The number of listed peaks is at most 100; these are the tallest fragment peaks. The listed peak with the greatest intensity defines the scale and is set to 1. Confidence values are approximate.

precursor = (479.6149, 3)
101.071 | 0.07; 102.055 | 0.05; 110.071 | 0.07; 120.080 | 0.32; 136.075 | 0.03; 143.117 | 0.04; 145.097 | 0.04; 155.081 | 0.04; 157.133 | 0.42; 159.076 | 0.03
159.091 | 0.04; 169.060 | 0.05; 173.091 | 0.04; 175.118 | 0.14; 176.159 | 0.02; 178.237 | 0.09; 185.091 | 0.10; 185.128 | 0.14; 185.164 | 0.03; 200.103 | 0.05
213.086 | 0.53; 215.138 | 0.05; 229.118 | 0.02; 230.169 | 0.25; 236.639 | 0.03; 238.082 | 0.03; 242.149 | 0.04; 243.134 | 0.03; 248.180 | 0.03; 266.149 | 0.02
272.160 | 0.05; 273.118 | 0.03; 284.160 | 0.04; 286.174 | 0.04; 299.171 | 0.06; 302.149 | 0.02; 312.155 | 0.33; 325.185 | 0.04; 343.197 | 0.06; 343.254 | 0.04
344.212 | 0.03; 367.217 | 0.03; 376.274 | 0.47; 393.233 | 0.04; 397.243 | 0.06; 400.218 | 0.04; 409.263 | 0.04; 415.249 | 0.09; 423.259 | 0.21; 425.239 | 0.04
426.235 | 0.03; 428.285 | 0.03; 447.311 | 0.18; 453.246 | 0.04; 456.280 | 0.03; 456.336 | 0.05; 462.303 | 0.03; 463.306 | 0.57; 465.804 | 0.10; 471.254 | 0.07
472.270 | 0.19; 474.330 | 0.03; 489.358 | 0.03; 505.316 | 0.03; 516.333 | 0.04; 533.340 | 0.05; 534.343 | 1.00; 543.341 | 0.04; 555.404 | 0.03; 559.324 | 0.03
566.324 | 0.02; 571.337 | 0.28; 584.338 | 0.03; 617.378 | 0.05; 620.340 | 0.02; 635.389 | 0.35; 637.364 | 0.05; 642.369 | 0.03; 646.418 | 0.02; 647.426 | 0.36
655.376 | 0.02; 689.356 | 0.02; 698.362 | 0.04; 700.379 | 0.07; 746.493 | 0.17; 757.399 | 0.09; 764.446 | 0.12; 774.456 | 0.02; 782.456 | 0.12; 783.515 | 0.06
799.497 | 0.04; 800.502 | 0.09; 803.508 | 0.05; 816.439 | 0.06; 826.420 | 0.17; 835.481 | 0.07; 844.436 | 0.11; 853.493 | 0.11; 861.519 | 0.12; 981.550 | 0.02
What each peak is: 376.274 (y1 +K[TMT6plex]), 463.306 (y2 +S), 534.343 (y3 +A), 635.389 (y4 +T), 782.456 (y5 +F), 853.493 (y6 +A), 981.550 (y7 +Q), 185.128 (b2 +AI), 286.174 (b3 +T), 343.197 (b4 +G), 456.280 (b5 +I), 584.338 (b6 +Q), 655.376 (b7 +A), 516.333 (y3-H2O), 617.378 (y4-H2O), 764.446 (y5-H2O), 835.481 (y6-H2O), 325.185 (b4-H2O), 566.324 (b6-H2O), 637.364 (b7-H2O), 157.133 (a2), 428.285 (a5), 145.097 (internal-TA-CO), 155.081 (internal-TA-H2O), 159.076 (internal-TG), 173.091 (internal-TA), 200.103 (internal-QA), 215.138 (internal-IT), 242.149 (internal-IQ), 272.160 (internal-ITG), 299.171 (internal-GIQ), 400.218 (internal-TGIQ), 101.071 (immonium Q), 120.080 (immonium F), 230.169 (cleaved tag)
Best candidate: AITGIQAFTASK[TMT6plex], 99%
Formula: C62[13C]4H110N15[15N]O19
Error: -0.6 ppm
Backbone bonds with an ion: 10 of 11
Precursor neutral mass: 1435.823 Da

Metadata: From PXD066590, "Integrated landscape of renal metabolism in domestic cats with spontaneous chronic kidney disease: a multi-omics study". This sample is of Felis catus origin. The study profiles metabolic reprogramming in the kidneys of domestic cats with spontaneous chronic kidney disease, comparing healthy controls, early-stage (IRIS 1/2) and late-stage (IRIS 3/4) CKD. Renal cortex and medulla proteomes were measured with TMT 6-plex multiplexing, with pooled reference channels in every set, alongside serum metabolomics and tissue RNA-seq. The sample: material: kidney cortex. The proteins were cleaved with trypsin. Acquisition was done on Orbitrap Fusion Lumos.